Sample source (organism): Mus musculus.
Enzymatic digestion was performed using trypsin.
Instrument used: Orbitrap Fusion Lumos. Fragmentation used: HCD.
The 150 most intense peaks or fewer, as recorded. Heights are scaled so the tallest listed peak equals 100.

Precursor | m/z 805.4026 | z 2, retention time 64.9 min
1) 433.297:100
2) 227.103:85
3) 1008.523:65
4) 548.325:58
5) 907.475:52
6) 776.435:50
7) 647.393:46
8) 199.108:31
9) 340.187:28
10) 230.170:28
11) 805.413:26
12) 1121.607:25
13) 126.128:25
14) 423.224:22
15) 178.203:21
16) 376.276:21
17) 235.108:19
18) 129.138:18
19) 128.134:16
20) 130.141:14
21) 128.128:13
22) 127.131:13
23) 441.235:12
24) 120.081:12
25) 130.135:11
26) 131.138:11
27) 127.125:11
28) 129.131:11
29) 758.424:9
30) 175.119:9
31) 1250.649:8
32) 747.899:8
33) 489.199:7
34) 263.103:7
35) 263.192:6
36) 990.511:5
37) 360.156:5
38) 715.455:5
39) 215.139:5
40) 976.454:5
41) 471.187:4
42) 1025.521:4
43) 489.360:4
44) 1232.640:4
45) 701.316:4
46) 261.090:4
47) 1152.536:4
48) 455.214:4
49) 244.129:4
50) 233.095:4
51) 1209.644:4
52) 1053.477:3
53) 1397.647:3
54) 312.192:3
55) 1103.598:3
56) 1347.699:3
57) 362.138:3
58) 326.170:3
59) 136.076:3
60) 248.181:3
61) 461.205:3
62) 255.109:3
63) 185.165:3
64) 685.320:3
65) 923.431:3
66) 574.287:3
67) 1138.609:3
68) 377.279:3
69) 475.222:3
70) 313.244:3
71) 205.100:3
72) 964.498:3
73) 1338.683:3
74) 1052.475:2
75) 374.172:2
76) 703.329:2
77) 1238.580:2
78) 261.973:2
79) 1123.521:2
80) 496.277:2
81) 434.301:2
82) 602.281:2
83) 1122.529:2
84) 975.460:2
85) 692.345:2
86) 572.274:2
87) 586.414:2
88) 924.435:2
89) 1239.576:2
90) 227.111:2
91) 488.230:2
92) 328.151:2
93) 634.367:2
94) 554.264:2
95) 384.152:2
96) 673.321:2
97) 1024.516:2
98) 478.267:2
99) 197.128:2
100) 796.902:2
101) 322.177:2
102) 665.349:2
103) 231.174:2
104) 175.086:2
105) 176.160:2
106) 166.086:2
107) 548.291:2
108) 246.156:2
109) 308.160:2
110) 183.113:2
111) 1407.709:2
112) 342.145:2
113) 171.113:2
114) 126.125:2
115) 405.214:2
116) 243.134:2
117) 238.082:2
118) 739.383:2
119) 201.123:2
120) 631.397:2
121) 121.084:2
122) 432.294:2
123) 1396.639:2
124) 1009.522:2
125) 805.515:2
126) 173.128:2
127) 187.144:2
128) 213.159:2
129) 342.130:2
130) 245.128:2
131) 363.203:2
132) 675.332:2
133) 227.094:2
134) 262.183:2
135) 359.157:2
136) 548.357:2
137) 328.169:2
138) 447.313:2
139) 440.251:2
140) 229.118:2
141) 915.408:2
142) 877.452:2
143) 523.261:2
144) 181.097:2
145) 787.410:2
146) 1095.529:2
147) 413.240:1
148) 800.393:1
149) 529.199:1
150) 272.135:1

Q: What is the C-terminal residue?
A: Lysine, i.e. K.

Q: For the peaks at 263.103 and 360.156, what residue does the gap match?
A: Gap of 97.053 observed, consistent with residue mass 97.053 for proline (P).

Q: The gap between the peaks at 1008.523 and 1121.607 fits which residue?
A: Gap: 113.084 | Match: leucine or isoleucine (L/I) | Residue mass: 113.084

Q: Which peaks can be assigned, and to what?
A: y1 376.276; y2 433.297; y3 548.325; y4 647.393; y5 776.435; y6 907.475; y7 1008.523; y8 1121.607; y9 1250.649; y10 1347.699; b2 263.103; b3 360.156; b4 489.199; b5 602.281; b6 703.329; y5-H2O 758.424; y7-H2O 990.511; y8-H2O 1103.598; y9-H2O 1232.640; y10-H2O++ 665.349; y11-NH3++ 739.383; b3-H2O 342.145; b4-H2O 471.187; b6-H2O 685.320; a2 235.108; a4 461.205; a5 574.287; a6 675.332; int. LT-CO 187.144; int. LT-H2O 197.128; int. PE-CO 199.108; int. EV-CO 201.123; int. TM-CO 205.100; int. LT 215.139; int. PE 227.103; int. EV 229.118; int. TM 233.095; int. EL 243.134; int. FP 245.128; int. ME 261.090; int. PEL-H2O 322.177; int. PEL 340.187; int. TME 362.138; int. FPE 374.172; int. PELT 441.235; int. ELTM 475.222; int. PELTM 572.274; int. PELTME 701.316; imm F 120.081; tag ion 230.170; reporter ion 126.125; reporter ion 126.128; reporter ion 127.125; reporter ion 127.131; reporter ion 128.128; reporter ion 128.134; reporter ion 129.131; reporter ion 129.138; reporter ion 130.135; reporter ion 130.141; reporter ion 131.138; imm F 13C 121.084; tag ion 13C 231.174; y1 13C 377.279; y2 13C 434.301; y7 13C 1009.522

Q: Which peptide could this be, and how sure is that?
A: DFPELTMEVDGK[+229.1629] (near certain, 99%)

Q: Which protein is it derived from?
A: V-type proton ATPase catalytic subunit A (Atp6v1a, P50516), residues 290 to 301.